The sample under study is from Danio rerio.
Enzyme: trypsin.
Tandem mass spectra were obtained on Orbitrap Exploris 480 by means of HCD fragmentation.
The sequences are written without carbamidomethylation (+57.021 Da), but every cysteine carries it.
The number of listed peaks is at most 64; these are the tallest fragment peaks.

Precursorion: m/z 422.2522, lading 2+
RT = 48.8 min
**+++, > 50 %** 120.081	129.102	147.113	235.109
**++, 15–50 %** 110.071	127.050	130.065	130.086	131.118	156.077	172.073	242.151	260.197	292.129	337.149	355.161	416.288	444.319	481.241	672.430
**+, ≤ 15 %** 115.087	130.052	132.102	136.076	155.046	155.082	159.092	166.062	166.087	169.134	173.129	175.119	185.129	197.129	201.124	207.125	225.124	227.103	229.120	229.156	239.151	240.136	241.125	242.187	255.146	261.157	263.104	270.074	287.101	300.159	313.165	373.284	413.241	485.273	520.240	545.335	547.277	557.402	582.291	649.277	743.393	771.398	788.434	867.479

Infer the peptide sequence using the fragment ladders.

The precursor appears at m/z 422.2522 with charge 2+; its neutral mass is 842.490 Da.

Beginning at water plus a proton (19.018), read the y ions from the C-terminus:
y1 147.113: +128.095 = K
y2 260.197: +113.084 = L/I
y3 373.284: +113.087 = L/I
y4 444.319: +71.035 = A
y5 557.402: +113.083 = L/I
y6 672.430: +115.028 = D
Final y -> MH+: 171.07 = a gap that could be G + N

Starting from a proton (1.007), the b series reads from the N-terminus:
b2 172.073: +171.066 = a gap that could be G + N
b3 287.101: +115.028 = D

Reading, N- to C-terminus: [gap 171.066]DLALLK (unresolved stretches are given as masses). Each L may be isoleucine.

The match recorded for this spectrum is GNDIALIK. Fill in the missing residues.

- GN: calculated 171.064, observed 171.066
Whole peptide: calculated 842.486 Da, measured 842.490.

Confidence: very strong
Fragment ions:
147.113	y1
260.197	y2
373.284	y3
444.319	y4
557.402	y5
672.430	y6
172.073	b2
287.101	b3
129.102	y1-H2O
130.086	y1-NH3
242.187	y2-H2O
155.046	b2-NH3
270.074	b3-NH3
300.159	internal DIA
413.241	internal DIAL